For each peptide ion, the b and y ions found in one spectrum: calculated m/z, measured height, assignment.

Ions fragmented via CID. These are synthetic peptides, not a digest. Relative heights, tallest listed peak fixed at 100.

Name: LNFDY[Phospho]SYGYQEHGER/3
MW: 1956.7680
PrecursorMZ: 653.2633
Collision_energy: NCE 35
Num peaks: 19
228.134 6 b2
361.183 2 y3
375.203 2 b3
459.707 2 y7²⁺
488.218 7 y8²⁺
490.230 3 b4
498.242 2 y4
569.749 4 y9²⁺
613.265 10 y10²⁺
627.284 9 y5
734.780 14 y11²⁺
755.343 2 y6
792.294 31 y12²⁺
865.828 100 y13²⁺
892.335 2 b14²⁺
918.406 1 y7
922.849 9 y14²⁺
975.428 1 y8
1040.376 1 b8

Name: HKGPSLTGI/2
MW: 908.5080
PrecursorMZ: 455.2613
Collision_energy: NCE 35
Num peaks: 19
132.102 3 y1
189.123 29 y2
266.161 33 b2
290.171 43 y3
310.679 4 b6²⁺
323.183 6 b3
361.203 59 b7²⁺
386.732 4 y8²⁺
389.714 71 b8²⁺
403.255 6 y4
420.235 6 b4
490.287 3 y5
507.267 10 b5
587.340 9 y6
620.352 100 b6
644.361 54 y7
721.399 39 b7
772.456 28 y8
778.421 19 b8

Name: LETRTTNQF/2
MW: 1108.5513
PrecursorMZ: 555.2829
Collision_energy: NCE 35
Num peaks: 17
166.086 5 y1
243.134 29 b2
294.145 12 y2
344.182 5 b3
408.188 25 y3
472.743 100 b8²⁺
498.741 8 y8²⁺
500.283 15 b4
509.235 6 y4
601.330 9 b5
610.283 8 y5
702.378 34 b6
766.384 8 y6
816.421 38 b7
867.432 58 y7
944.480 20 b8
996.474 3 y8

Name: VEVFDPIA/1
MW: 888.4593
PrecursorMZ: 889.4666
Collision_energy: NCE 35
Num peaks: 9
300.192 23 y3
328.187 8 b3
415.219 15 y4
475.255 3 b4
562.287 18 y5
590.282 69 b5
661.356 11 y6
687.335 7 b6
800.419 100 b7

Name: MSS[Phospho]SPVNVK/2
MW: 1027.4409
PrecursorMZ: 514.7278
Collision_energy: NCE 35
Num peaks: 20
147.113 4 y1
219.080 41 b2
230.150 1 y4²⁺
246.181 11 y2
278.676 35 y5²⁺
322.192 11 y6²⁺
360.224 29 y3
386.078 24 b3
405.691 7 y7²⁺
449.208 20 y8²⁺
459.293 12 y4
473.110 15 b4
556.345 100 y5
570.163 4 b5
643.377 57 y6
669.231 7 b6
783.274 11 b7
810.376 65 y7
882.343 10 b8
897.408 53 y8

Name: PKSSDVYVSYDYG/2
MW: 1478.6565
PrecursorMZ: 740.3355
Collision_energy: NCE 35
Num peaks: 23
226.155 1 b2
239.103 8 y2
313.187 1 b3
354.130 7 y3
389.193 2 b7²⁺
400.219 1 b4
482.243 1 b9²⁺
515.246 8 b5
517.193 7 y4
563.774 3 b10²⁺
604.225 22 y5
614.314 43 b6
621.288 69 b11²⁺
691.809 4 y12²⁺
702.820 30 b12²⁺
703.293 23 y6
777.378 31 b7
866.357 19 y7
876.446 100 b8
963.478 18 b9
965.425 4 y8
1126.542 18 b10
1241.568 33 b11

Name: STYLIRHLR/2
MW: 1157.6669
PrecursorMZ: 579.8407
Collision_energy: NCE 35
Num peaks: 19
175.119 31 y1
189.087 3 b2
288.203 13 y2
291.185 2 y4²⁺
347.727 6 y5²⁺
352.150 21 b3
404.269 10 y6²⁺
425.262 64 y3
436.243 13 b7²⁺
465.234 24 b4
485.801 17 y7²⁺
492.785 15 b8²⁺
536.325 30 y8²⁺
694.447 9 y5
734.420 45 b6
807.531 4 y6
871.478 35 b7
970.594 3 y7
984.562 100 b8

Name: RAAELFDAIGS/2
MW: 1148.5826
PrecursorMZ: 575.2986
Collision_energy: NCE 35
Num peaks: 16
276.155 3 y3
347.193 1 y4
402.206 2 b7²⁺
428.225 2 b4
437.725 28 b8²⁺
462.219 4 y5
494.267 100 b9²⁺
522.777 66 b10²⁺
541.309 4 b5
609.288 2 y6
688.378 8 b6
722.372 1 y7
803.405 5 b7
874.442 46 b8
987.526 24 b9
1044.547 1 b10

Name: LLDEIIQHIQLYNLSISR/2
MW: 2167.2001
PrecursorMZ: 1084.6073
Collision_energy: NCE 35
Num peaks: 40
342.202 2 b3
375.235 2 y3
462.267 12 y4
471.245 11 b4
538.311 1 b9²⁺
575.351 7 y5
584.329 14 b5
603.846 2 y10²⁺
672.375 8 y11²⁺
689.394 23 y6
697.413 6 b6
736.404 5 y12²⁺
792.946 8 y13²⁺
797.435 2 b13²⁺
825.472 7 b7
849.489 15 y14²⁺
852.457 41 y7
853.977 7 b14²⁺
914.010 36 y15²⁺
954.035 3 b16²⁺
962.531 43 b8
965.541 37 y8
971.523 14 y16²⁺
997.552 1 b17²⁺
1028.065 3 y17²⁺
1075.615 47 b9
1093.600 62 y9
1203.673 20 b10
1206.684 69 y10
1316.757 22 b11
1343.743 100 y11
1471.802 65 y12
1479.821 17 b12
1584.886 33 y13
1593.864 8 b13
1697.970 3 y14
1706.948 13 b14
1793.980 3 b15
1907.064 4 b16
1994.096 2 b17

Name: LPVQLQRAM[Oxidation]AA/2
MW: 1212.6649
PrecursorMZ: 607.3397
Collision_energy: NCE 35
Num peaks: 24
211.144 12 b2
308.127 8 y3
310.213 10 b3
332.166 2 y6²⁺
379.165 6 y4
418.261 4 b7²⁺
438.271 24 b4
452.737 6 y8²⁺
453.780 10 b8²⁺
502.271 14 y9²⁺
527.297 100 b9²⁺
535.266 42 y5
550.798 96 y10²⁺
551.355 64 b5
562.816 90 b10²⁺
663.324 50 y6
679.414 26 b6
776.408 64 y7
835.515 24 b7
904.467 58 y8
906.552 24 b8
1003.535 30 y9
1053.587 4 b9
1100.588 6 y10

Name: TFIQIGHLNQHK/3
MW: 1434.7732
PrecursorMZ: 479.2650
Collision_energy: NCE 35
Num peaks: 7
249.123 10 b2
362.207 1 b3
417.222 3 y7²⁺
473.764 3 y8²⁺
537.794 10 y9²⁺
594.336 100 y10²⁺
667.870 4 y11²⁺

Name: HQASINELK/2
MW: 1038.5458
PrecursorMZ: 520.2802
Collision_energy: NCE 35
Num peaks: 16
260.197 23 y2
266.125 25 b2
337.162 5 b3
389.239 3 y3
390.685 4 b7²⁺
424.194 3 b4
451.751 5 y8²⁺
503.282 31 y4
537.278 3 b5
616.366 4 y5
651.321 4 b6
703.398 15 y6
774.436 100 y7
780.363 45 b7
893.448 17 b8
902.494 36 y8